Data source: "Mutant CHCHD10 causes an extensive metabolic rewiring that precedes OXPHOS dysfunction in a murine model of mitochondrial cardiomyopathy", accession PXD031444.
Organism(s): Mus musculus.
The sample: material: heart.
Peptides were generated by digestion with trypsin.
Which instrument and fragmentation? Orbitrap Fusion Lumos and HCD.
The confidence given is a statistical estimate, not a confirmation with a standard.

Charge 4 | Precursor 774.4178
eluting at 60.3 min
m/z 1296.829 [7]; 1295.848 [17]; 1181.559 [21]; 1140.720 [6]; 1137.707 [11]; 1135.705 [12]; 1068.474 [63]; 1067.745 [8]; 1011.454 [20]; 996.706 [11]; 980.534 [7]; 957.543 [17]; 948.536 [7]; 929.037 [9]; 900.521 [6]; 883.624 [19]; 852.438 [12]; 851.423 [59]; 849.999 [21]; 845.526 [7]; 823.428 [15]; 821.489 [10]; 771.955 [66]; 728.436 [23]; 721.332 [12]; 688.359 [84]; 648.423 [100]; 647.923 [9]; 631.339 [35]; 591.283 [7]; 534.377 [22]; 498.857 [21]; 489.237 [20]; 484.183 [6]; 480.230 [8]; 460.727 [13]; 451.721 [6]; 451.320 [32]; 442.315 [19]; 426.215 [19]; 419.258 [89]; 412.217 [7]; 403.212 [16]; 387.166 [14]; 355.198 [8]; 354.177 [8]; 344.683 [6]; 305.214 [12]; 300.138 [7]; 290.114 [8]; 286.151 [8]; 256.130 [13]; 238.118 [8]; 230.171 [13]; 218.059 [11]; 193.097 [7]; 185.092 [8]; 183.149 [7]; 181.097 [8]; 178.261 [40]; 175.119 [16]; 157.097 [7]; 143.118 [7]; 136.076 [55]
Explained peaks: 451.320 (y1); 883.624 (y2); 442.315 (y2 2+); 996.706 (y3); 498.857 (y3 2+); 1067.745 (y4); 534.377 (y4 2+); 1295.848 (y6); 648.423 (y6 2+); 728.436 (y7 2+); 771.955 (y8 2+); 821.489 (y9 2+); 849.999 (y10 2+); 900.521 (y11 2+); 929.037 (y12 2+); 957.543 (y13 2+); 419.258 (b1); 631.339 (b3); 688.359 (b4); 851.423 (b5); 1011.454 (b6); 1068.474 (b7); 1181.559 (b8); 948.536 (y13-H2O 2+); 823.428 (a5); 157.097 (internal GV); 218.059 (internal C(+57.02)G); 300.138 (internal PMA); 845.526 (internal PMAIK(+304.21)); 136.076 (imm. Y); 305.214 (cleaved tag)
Best hit: (+304.21)-NPDGYC(+57.02)GLGGTGVSC(+57.02)PMAIK(+304.21)K(+304.21)
Match probability: 99%
Monoisotopic mass: 3093.6231 Da
Error: +6.1 ppm
Matched intensity: 71%
Bond coverage: 18 of 20
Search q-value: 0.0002
Source protein: Mitochondrial peptide methionine sulfoxide reductase (Msra, Q9D6Y7)
Location: 213-233
Neutral mass: 3093.642 Da
Order not shown by the fragments: P2-D3, P16-M17